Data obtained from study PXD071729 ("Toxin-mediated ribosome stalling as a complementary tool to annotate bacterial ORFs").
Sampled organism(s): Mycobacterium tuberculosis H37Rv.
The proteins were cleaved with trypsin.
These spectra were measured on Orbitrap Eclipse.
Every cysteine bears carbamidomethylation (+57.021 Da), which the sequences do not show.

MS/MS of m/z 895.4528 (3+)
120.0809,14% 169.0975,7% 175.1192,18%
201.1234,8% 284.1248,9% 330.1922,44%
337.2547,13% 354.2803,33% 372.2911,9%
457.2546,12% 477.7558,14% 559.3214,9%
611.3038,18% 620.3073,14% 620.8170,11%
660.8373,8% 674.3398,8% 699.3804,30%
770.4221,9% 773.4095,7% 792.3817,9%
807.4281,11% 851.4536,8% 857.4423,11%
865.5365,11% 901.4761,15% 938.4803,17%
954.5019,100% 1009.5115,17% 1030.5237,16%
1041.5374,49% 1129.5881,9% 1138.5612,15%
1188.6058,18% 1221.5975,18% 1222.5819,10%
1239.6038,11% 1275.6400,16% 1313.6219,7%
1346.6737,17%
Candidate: EVVHLATGMAETVASFSPSAPAAAVDR - 99%
PTMs: none
Matched intensity: 63%
Bond coverage: 13 of 26
Organism: Mycobacterium tuberculosis
Observed mass: 2683.337 Da
Order not fixed by the main ion series: E1-M9, P21-D26
Annotated peaks: 175.1192 (y1) | 699.3804 (y7) | 770.4221 (y8) | 857.4423 (y9) | 954.5019 (y10) | 477.7558 (y10²⁺) | 1041.5374 (y11) | 1188.6058 (y12) | 1275.6400 (y13) | 1346.6737 (y14) | 938.4803 (b9) | 1009.5115 (b10) | 1138.5612 (b11) | 1239.6038 (b12) | 620.3073 (b12²⁺) | 1221.5975 (b12-H2O) | 611.3038 (b12-H2O²⁺) | 660.8373 (b13-H2O²⁺) | 201.1234 (a2) | 169.0975 (int AP) | 120.0809 (imm. F)